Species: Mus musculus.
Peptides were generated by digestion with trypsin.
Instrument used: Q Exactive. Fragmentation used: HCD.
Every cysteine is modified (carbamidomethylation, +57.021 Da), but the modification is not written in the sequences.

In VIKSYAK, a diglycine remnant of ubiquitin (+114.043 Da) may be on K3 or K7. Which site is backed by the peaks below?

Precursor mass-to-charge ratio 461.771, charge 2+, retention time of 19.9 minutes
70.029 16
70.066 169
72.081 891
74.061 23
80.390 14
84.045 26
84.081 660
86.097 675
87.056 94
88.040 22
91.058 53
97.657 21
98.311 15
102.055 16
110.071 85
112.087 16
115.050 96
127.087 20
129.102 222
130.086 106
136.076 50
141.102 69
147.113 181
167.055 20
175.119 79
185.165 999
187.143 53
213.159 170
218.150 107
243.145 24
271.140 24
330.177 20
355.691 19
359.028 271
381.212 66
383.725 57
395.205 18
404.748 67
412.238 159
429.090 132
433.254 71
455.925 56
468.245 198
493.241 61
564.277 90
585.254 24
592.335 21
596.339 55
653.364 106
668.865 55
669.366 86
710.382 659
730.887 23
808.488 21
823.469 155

The location is K3: VIK(+114.04)SYAK. The site that agrees with y1 at 147.113, y2 at 218.150 and y4 at 468.245 is K3 and not K7.

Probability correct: 99%
Peak assignments:
- 72.081: immonium V
- 84.081: immonium K-NH3
- 86.097: immonium L/I
- 129.102: y1-H2O
- 130.086: y1-NH3
- 136.076: immonium Y
- 147.113: y1
- 185.165: a2
- 213.159: b2
- 218.150: y2
- 330.177: int. K(+114.04)S
- 355.691: y5^2
- 381.212: y3
- 412.238: y6^2
- 468.245: y4
- 493.241: int. K(+114.04)SY
- 564.277: int. K(+114.04)SYA
- 710.382: y5
- 823.469: y6